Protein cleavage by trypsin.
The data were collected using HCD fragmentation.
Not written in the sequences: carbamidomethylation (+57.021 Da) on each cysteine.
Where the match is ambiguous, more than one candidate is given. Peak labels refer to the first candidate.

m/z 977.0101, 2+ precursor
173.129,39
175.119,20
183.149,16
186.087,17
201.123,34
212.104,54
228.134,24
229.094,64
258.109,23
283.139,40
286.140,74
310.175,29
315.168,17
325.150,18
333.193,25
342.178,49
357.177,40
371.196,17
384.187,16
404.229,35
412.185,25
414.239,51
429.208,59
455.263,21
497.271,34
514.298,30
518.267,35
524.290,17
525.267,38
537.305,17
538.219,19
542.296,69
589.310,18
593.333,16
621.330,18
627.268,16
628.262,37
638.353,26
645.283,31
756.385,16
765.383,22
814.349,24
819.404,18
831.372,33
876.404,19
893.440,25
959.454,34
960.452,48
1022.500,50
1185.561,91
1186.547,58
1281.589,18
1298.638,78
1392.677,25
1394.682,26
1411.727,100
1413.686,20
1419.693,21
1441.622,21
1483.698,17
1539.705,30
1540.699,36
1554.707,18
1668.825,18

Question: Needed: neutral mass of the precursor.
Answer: The neutral mass is 1952.006 Da, from (m/z − 1.00728) × 2.

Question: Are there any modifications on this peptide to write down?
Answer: No reportable modification.

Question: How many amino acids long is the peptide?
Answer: Residues: 16.

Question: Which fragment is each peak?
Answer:
| m/z | ion |
|---|---|
| 310.175 | y_2 +YK |
| 537.305 | y_4 +NI |
| 765.383 | y_6 +NN |
| 893.440 | y_7 +Q |
| 1022.500 | y_8 +E |
| 1185.561 | y_9 +Y |
| 1298.638 | y_10 +L |
| 1411.727 | y_11 +L |
| 201.123 | b_2 +SL |
| 315.168 | b_3 +N |
| 429.208 | b_4 +N |
| 542.296 | b_5 +I |
| 876.404 | y_7-NH3 |
| 1281.589 | y_10-NH3 |
| 1394.682 | y_11-NH3 |
| 412.185 | b_4-NH3 |
| 524.290 | b_5-H2O |
| 525.267 | b_5-NH3 |
| 638.353 | b_6-NH3 |
| 173.129 | a_2 |
| 514.298 | a_5 |
| 342.178 | internal-LNN |
| 455.263 | internal-LNNI |

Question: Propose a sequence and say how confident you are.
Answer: SLNNILLYEQNNNIYK
Confidence: firm

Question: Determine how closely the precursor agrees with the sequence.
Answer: Error +2.7 ppm vs. calculated m/z 977.0074.

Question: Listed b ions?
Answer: b2, b3, b4 and b5.